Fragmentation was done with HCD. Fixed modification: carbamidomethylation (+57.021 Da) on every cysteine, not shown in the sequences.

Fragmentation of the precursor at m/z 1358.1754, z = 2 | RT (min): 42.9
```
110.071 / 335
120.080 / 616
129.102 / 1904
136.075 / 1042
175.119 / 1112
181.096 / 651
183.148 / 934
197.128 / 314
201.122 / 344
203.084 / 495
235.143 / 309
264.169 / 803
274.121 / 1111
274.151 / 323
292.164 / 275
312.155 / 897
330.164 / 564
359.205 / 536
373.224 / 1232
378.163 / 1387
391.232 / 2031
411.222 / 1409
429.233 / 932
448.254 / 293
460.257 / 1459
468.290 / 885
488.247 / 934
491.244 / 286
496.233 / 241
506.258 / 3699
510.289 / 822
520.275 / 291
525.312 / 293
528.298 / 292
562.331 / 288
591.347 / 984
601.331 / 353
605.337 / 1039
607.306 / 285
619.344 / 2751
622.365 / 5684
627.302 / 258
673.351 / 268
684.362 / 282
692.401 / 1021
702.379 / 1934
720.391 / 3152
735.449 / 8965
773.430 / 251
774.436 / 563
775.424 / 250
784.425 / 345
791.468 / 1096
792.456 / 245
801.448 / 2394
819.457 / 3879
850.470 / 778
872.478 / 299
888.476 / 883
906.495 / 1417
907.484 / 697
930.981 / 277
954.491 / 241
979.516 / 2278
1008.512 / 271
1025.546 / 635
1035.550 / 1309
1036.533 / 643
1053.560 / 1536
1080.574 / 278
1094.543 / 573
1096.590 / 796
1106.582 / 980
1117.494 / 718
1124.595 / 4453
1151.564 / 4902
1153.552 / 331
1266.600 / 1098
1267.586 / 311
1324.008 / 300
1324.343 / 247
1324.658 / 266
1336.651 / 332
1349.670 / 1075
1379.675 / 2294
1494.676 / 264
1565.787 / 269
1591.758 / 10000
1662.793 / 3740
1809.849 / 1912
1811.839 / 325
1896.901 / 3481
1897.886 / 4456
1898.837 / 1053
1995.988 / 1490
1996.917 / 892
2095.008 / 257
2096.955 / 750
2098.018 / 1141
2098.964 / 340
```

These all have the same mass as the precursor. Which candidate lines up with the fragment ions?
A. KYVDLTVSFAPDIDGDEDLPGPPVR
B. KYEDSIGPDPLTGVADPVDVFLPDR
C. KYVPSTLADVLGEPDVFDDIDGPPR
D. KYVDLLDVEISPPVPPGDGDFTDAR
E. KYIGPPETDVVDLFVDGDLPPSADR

Which one? A, KYVDLTVSFAPDIDGDEDLPGPPVR. b and y ions with a match: 24 for A, 2 for B, 3 for C, 5 for D and 2 for E.

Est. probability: 99%
Assignments:
imm(F) 120.080
imm(Y) 136.075
y1 175.119
int. PV 197.128
int. TV 201.122
a2 264.169
b2-H2O 274.151
b2 292.164
int. DLT-H2O 312.155
int. DLT 330.164
b3-H2O 373.224
int. YVD 378.163
b3 391.232
int. VDLT 429.233
int. PGPPV 448.254
y4 468.290
b4-H2O 488.247
int. YVDL 491.244
b4 506.258
y5 525.312
a5 591.347
b5-H2O 601.331
y6-NH3 605.337
b5 619.344
y6 622.365
b6-H2O 702.379
b6 720.391
y7 735.449
a7 791.468
b7-H2O 801.448
b7 819.457
y8 850.470
b8-H2O 888.476
b8 906.495
y9 979.516
b9-H2O 1035.550
b9-NH3 1036.533
b9 1053.560
y10 1094.543
b10-H2O 1106.582
b10 1124.595
y11 1151.564
y12 1266.600
precursor-NH3²⁺ 1349.670
y13 1379.675
y15 1591.758
y16 1662.793
y17 1809.849
y18 1896.901